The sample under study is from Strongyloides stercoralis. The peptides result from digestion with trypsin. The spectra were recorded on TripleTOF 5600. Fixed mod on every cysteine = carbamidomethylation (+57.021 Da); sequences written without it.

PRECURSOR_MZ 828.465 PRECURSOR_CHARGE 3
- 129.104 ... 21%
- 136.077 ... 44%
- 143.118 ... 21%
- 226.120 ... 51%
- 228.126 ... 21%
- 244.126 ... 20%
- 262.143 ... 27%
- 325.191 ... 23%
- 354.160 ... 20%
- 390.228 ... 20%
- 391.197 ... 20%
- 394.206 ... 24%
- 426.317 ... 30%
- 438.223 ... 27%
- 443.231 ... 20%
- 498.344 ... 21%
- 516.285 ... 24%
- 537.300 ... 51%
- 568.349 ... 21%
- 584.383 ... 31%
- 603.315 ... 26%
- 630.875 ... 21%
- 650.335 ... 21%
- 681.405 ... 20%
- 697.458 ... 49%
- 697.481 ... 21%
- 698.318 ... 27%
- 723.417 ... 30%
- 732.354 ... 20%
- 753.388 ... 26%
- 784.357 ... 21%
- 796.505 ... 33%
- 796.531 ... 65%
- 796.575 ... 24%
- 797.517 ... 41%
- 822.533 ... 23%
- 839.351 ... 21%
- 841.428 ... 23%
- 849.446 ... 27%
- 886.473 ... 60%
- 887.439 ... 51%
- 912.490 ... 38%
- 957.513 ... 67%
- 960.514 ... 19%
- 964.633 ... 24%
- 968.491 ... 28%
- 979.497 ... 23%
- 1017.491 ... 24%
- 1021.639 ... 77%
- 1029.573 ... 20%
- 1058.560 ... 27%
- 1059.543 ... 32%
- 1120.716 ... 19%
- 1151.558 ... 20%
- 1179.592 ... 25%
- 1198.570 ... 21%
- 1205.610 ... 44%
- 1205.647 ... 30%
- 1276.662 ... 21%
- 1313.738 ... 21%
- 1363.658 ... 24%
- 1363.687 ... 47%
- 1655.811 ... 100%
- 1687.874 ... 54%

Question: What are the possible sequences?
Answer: KALLSALVPAGVSAFTAYSVFKDK (99%)

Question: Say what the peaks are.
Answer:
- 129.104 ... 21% y1-18
- 136.077 ... 44% imm Y
- 143.118 ... 21% ?
- 226.120 ... 51% internal PAG
- 228.126 ... 21% ?
- 244.126 ... 20% y2-18
- 262.143 ... 27% y2
- 325.191 ... 23% internal VPAG
- 354.160 ... 20% ?
- 390.228 ... 20% y3
- 391.197 ... 20% internal FKD
- 394.206 ... 24% ?
- 426.317 ... 30% ?
- 438.223 ... 27% ?
- 443.231 ... 20% ?
- 498.344 ... 21% ?
- 516.285 ... 24% ?
- 537.300 ... 51% y4
- 568.349 ... 21% ?
- 584.383 ... 31% b6
- 603.315 ... 26% y10^2
- 630.875 ... 21% ?
- 650.335 ... 21% ?
- 681.405 ... 20% ?
- 697.458 ... 49% b7
- 697.481 ... 21% ?
- 698.318 ... 27% ?
- 723.417 ... 30% y6
- 732.354 ... 20% ?
- 753.388 ... 26% ?
- 784.357 ... 21% ?
- 796.505 ... 33% ?
- 796.531 ... 65% b8
- 796.575 ... 24% ?
- 797.517 ... 41% ?
- 822.533 ... 23% ?
- 839.351 ... 21% ?
- 841.428 ... 23% ?
- 849.446 ... 27% ?
- 886.473 ... 60% y7
- 887.439 ... 51% ?
- 912.490 ... 38% ?
- 957.513 ... 67% y8
- 960.514 ... 19% ?
- 964.633 ... 24% b10
- 968.491 ... 28% ?
- 979.497 ... 23% ?
- 1017.491 ... 24% ?
- 1021.639 ... 77% b11
- 1029.573 ... 20% ?
- 1058.560 ... 27% y9
- 1059.543 ... 32% ?
- 1120.716 ... 19% b12
- 1151.558 ... 20% ?
- 1179.592 ... 25% ?
- 1198.570 ... 21% ?
- 1205.610 ... 44% y10
- 1205.647 ... 30% ?
- 1276.662 ... 21% y11
- 1313.738 ... 21% ?
- 1363.658 ... 24% ?
- 1363.687 ... 47% y12
- 1655.811 ... 100% ?
- 1687.874 ... 54% y16